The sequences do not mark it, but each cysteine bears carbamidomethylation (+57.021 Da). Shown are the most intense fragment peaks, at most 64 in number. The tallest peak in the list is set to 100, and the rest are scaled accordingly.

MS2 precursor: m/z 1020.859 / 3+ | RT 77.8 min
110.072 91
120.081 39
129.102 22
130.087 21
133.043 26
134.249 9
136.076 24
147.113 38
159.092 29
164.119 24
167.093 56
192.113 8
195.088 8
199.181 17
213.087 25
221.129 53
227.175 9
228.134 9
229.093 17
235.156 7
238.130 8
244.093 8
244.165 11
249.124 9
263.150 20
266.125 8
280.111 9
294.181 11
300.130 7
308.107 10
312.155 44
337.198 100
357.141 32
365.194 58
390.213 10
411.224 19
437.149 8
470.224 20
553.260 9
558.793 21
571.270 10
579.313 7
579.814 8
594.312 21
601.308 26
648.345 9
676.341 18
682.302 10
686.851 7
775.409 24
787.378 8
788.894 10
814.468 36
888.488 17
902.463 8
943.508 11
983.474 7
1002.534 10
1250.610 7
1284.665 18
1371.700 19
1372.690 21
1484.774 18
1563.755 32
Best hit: VAGHPDVVINNAAGNFISPSERLTPNGWK
Probability: 0.98
PTMs: none
Bonds covered: 14 of 28
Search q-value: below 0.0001
Precursor neutral mass: 3059.555 Da
Labelled peaks:
H immonium	110.072
F immonium	120.081
y1-H2O	129.102
y1-NH3	130.087
y1	147.113
W immonium	159.092
b3	228.134
int(AGH)	266.125
int(NNA)	300.130
int(PDV)	312.155
a4	337.198
b4	365.194
y3	390.213
int(PDVV)	411.224
b11++	558.793
b12++	594.312
y5	601.308
a7	648.345
b7	676.341
b8	775.409
b16++	788.894
b9	888.488
b10	1002.534
y11	1284.665
y12	1371.700
y13	1484.774

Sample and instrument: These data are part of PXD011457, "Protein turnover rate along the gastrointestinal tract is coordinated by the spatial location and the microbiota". In terms of species, the sample is from Mus musculus. Experimental condition: fraction: SAX fraction pH 3. Proteins were subjected to digestion with trypsin. The method of fragmentation was HCD.